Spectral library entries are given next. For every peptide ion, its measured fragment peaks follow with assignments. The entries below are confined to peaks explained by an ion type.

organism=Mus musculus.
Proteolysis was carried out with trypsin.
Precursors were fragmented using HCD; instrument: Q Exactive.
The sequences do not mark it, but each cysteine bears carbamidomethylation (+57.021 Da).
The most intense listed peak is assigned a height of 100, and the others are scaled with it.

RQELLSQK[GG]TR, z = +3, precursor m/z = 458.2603
Ion at 101.07, int. 8 [Q immonium];
Ion at 102.06, int. 5 [E immonium];
Ion at 157.11, int. 3 [y1-H2O];
Ion at 175.12, int. 13 [y1];
Ion at 216.10, int. 6 [internal SQ];
Ion at 259.66, int. 2 [y3 2+];
Ion at 264.15, int. 5 [b4 2+];
Ion at 276.17, int. 30 [y2];
Ion at 285.17, int. 5 [b2];
Ion at 314.68, int. 2 [y4-H2O 2+];
Ion at 315.17, int. 3 [y4-NH3 2+];
Ion at 320.69, int. 2 [b5 2+];
Ion at 364.21, int. 5 [b6 2+];
Ion at 367.20, int. 8 [y5 2+];
Ion at 386.21, int. 5 [a3];
Ion at 414.21, int. 71 [b3];
Ion at 414.74, int. 2 [y6-H2O 2+];
Ion at 452.26, int. 10 [precursor-H2O 3+];
Ion at 499.30, int. 9 [a4];
Ion at 510.27, int. 2 [b4-NH3];
Ion at 518.30, int. 38 [y3];
Ion at 527.29, int. 100 [b4];
Ion at 612.38, int. 10 [a5];
Ion at 629.33, int. 10 [y4-NH3];
Ion at 640.38, int. 43 [b5];
Ion at 646.36, int. 29 [y4];
Ion at 709.40, int. 2 [b6-H2O];
Ion at 715.38, int. 6 [y5-H2O];
Ion at 716.37, int. 11 [y5-NH3];
Ion at 727.41, int. 8 [b6];
Ion at 733.39, int. 70 [y5];
Ion at 846.48, int. 9 [y6];
Ion at 855.47, int. 5 [b7]
Estimated confidence: confident, 99%

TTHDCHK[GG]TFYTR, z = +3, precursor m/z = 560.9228
Ion at 120.08, int. 7 [F immonium];
Ion at 175.11, int. 39 [a2];
Ion at 175.12, int. 14 [y1];
Ion at 203.10, int. 11 [b2];
Ion at 253.09, int. 30 [internal HD];
Ion at 340.16, int. 9 [b3];
Ion at 439.23, int. 16 [y3];
Ion at 493.56, int. 59 [y10 3+];
Ion at 527.24, int. 43 [y11 3+];
Ion at 533.78, int. 10 [y7 2+];
Ion at 586.30, int. 41 [y4];
Ion at 613.79, int. 12 [y8 2+];
Ion at 671.30, int. 42 [y9 2+];
Ion at 687.35, int. 100 [y5];
Ion at 739.83, int. 98 [y10 2+];
Ion at 929.48, int. 41 [y6]
Estimated confidence: confident, 99%

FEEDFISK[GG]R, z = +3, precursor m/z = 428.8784
Ion at 102.05, int. 5 [E immonium];
Ion at 120.08, int. 100 [F immonium];
Ion at 175.12, int. 12 [y1];
Ion at 201.12, int. 2 [internal IS];
Ion at 227.07, int. 2 [internal ED-H2O];
Ion at 231.10, int. 2 [internal EE-CO];
Ion at 235.11, int. 3 [internal DF-CO];
Ion at 241.08, int. 3 [internal EE-H2O];
Ion at 245.08, int. 5 [internal ED];
Ion at 249.12, int. 21 [a2];
Ion at 252.65, int. 2 [y3 2+];
Ion at 259.09, int. 1 [internal EE];
Ion at 263.10, int. 3 [internal DF];
Ion at 277.12, int. 19 [b2];
Ion at 309.19, int. 2 [y4 2+];
Ion at 392.15, int. 3 [internal EDF];
Ion at 406.16, int. 4 [b3];
Ion at 417.26, int. 7 [y2];
Ion at 487.26, int. 3 [y3-NH3];
Ion at 503.18, int. 4 [b4-H2O];
Ion at 504.29, int. 75 [y3];
Ion at 521.19, int. 13 [b4];
Ion at 617.37, int. 12 [y4];
Ion at 640.26, int. 6 [a5];
Ion at 668.25, int. 4 [b5];
Ion at 764.44, int. 3 [y5];
Ion at 879.47, int. 4 [y6]
Estimated confidence: confident, 99%

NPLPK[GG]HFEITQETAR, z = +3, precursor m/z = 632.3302
Ion at 175.12, int. 8 [y1];
Ion at 183.15, int. 23 [internal PL-CO];
Ion at 195.08, int. 17 [b2-NH3];
Ion at 211.14, int. 6 [internal PL];
Ion at 212.10, int. 14 [b2];
Ion at 246.15, int. 4 [y2];
Ion at 294.14, int. 5 [y5-NH3 2+];
Ion at 307.17, int. 4 [b3-H2O];
Ion at 308.16, int. 24 [b3-NH3];
Ion at 325.19, int. 20 [b3];
Ion at 340.20, int. 7 [internal PK[GG]];
Ion at 353.18, int. 4 [y6 2+];
Ion at 380.20, int. 5 [internal K[GG]H];
Ion at 587.28, int. 15 [y5-NH3];
Ion at 594.32, int. 15 [y14 3+];
Ion at 604.30, int. 18 [y5];
Ion at 616.31, int. 7 [y10 2+];
Ion at 688.33, int. 15 [y6-NH3];
Ion at 705.35, int. 35 [y6];
Ion at 777.40, int. 6 [y12-NH3 2+];
Ion at 785.90, int. 100 [y12 2+];
Ion at 818.43, int. 18 [y7];
Ion at 842.44, int. 6 [y13 2+];
Ion at 947.47, int. 19 [y8];
Ion at 1094.55, int. 21 [y9];
Ion at 1231.61, int. 15 [y10]
Estimated confidence: confident, 99%

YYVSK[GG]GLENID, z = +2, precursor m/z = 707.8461
Ion at 102.06, int. 2 [E immonium];
Ion at 136.08, int. 90 [Y immonium];
Ion at 171.11, int. 2 [internal GL];
Ion at 200.14, int. 15 [internal NI-CO];
Ion at 228.13, int. 8 [internal NI];
Ion at 244.09, int. 7 [internal EN];
Ion at 247.13, int. 9 [y2];
Ion at 299.14, int. 100 [a2];
Ion at 327.13, int. 64 [b2];
Ion at 357.18, int. 2 [internal LEN];
Ion at 413.25, int. 2 [internal K[GG]GL];
Ion at 414.20, int. 5 [internal GLEN];
Ion at 426.20, int. 6 [b3];
Ion at 429.24, int. 2 [internal VSK[GG]];
Ion at 500.28, int. 6 [internal SK[GG]GL];
Ion at 513.24, int. 2 [b4];
Ion at 576.27, int. 2 [b9-NH3 2+];
Ion at 755.37, int. 3 [b5];
Ion at 902.45, int. 3 [y7];
Ion at 925.46, int. 2 [b7];
Ion at 989.48, int. 6 [y8];
Ion at 1054.52, int. 3 [b8];
Ion at 1088.55, int. 3 [y9];
Ion at 1151.53, int. 3 [b9-NH3];
Ion at 1168.55, int. 8 [b9]
Estimated confidence: confident, 99%